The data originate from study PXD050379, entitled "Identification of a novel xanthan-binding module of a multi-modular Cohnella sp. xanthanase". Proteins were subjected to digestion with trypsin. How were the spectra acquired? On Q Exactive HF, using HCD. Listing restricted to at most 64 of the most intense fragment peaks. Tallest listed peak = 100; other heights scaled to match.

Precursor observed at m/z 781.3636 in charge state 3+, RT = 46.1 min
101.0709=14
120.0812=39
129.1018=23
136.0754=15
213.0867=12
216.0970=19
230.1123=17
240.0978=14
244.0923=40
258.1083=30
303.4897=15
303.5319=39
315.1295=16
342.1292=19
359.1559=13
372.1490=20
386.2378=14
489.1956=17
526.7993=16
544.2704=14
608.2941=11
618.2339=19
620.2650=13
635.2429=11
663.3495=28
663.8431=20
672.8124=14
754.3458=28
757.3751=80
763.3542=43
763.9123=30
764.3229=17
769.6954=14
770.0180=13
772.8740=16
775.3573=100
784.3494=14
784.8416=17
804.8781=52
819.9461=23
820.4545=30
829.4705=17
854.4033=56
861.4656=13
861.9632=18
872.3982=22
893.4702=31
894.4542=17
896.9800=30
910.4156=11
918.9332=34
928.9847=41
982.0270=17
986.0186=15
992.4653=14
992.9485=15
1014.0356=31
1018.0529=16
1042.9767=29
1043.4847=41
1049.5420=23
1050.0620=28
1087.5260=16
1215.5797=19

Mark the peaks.
757.3751: y6, 872.3982: y7, 1087.5260: y9, 544.2704: y9++, 1215.5797: y11, 608.2941: y11++, 672.8124: y12++, 754.3458: y13++, 804.8781: y14++, 854.4033: y15++, 918.9332: y16++, 992.4653: y17++, 1042.9767: y18++, 258.1083: b2, 359.1559: b3, 910.4156: y16-NH3++, 240.0978: b2-H2O, 342.1292: b3-NH3, 489.1956: b4-NH3, 618.2339: b5-NH3, 784.3494: b14-H2O++, 784.8416: b14-NH3++, 101.0709: a1, 230.1123: a2, 775.3573: precursor-H2O+++, 213.0867: internal DP, 216.0970: internal GAS, 120.0812: imm. F, 136.0754: imm. Y, 1043.4847: y18++ isotope

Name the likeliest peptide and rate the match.
QETFEVTYEGASKDPWGNQR
Confidence: firm
Close rivals: n/a

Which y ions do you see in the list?
y6, y7, y9, y11, y12, y13, y14, y15, y16, y17 and y18.

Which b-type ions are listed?
b2 and b3.

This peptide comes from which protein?
YceI family protein (KB449_04530, A0ABT6TBK1, Cohnella hashimotonis), residues 113 to 132.

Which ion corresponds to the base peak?
Assignment for m/z 775.3573: precursor-H2O+++, i.e. the whole peptide after loss of water.